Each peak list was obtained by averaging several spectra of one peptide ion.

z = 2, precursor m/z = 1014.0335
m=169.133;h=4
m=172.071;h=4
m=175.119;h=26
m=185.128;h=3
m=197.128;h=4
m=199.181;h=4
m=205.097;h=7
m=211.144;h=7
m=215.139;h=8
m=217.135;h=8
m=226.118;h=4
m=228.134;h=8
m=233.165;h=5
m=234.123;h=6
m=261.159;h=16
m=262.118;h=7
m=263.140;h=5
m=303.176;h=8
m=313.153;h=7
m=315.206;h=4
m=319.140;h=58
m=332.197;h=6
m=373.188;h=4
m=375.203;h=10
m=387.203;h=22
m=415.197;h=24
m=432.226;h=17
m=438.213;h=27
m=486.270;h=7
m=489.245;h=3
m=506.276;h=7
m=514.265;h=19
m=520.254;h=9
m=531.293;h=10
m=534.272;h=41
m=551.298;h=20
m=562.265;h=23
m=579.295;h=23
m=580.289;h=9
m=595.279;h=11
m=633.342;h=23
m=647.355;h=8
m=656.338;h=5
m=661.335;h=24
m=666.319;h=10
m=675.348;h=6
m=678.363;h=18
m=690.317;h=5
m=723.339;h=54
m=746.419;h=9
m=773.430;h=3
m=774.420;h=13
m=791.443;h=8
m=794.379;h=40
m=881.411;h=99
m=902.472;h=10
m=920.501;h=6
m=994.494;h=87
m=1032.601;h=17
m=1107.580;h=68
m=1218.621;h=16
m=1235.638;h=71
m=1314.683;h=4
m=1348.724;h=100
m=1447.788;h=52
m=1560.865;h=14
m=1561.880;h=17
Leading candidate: FGN[+0.9840]FLVLQLLSAGAEYQR
Estimated probability: 0.98
Close rivals: none
Mods: deamidation on N3; Formula: C94H143N23O27; Intensity explained: 61%; From protein: Ribosomal RNA large subunit methyltransferase I (rlmI, P75876); Location: 120-137
Peaks accounted for:
y12: 1348.72
y8: 881.41
y9: 994.49
y11: 1235.64
y10: 1107.58
y6: 723.34
y13: 1447.79
y7: 794.38
y1: 175.12
b6-18: 661.34
b5-18: 562.27
y14 13C: 1561.88
y11-17: 1218.62
internal FL: 261.16
y14: 1560.87
b7-18: 774.42
y4: 595.28
b8-18: 902.47
y5: 666.32
y2: 303.18
b2: 205.10
internal FL-28: 233.17
y9-17(2+): 489.25

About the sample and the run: This one is from Escherichia coli. Tandem mass spectra were obtained by HCD.